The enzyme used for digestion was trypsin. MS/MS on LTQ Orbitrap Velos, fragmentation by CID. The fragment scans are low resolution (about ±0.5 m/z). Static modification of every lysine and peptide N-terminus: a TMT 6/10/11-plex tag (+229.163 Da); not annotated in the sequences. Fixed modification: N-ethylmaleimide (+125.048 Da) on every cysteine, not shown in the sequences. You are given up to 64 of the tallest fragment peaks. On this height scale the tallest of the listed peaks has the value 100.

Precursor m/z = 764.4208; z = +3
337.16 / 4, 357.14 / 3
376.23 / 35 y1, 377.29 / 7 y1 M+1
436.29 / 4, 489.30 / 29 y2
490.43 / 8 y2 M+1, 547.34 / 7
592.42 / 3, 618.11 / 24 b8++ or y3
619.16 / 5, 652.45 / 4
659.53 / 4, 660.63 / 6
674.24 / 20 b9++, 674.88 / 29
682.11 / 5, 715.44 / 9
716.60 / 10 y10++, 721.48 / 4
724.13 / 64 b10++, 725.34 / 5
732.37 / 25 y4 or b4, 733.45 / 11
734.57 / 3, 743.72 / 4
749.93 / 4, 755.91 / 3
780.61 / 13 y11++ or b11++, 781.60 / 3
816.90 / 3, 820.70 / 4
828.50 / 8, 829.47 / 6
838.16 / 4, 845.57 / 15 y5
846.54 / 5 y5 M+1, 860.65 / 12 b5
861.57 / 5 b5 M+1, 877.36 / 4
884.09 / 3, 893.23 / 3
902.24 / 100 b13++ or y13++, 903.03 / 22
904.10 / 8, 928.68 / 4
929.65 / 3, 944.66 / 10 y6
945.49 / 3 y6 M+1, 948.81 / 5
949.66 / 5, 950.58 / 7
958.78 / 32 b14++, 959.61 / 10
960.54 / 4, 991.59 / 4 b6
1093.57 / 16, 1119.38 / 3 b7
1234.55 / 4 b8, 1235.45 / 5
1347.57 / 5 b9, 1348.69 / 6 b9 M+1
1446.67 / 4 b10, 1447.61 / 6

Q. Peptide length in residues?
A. 15 amino acid residues.

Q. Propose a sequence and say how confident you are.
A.
1. EEMLQMQDIVLNEIK | almost certain, 99%

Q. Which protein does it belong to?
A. DNA polymerase beta (Polb, Q8K409), residues 153 to 167.

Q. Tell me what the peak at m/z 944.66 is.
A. You are looking at y6 at m/z 944.66, which corresponds to the last 6 residues (VLNEIK), charge 1+.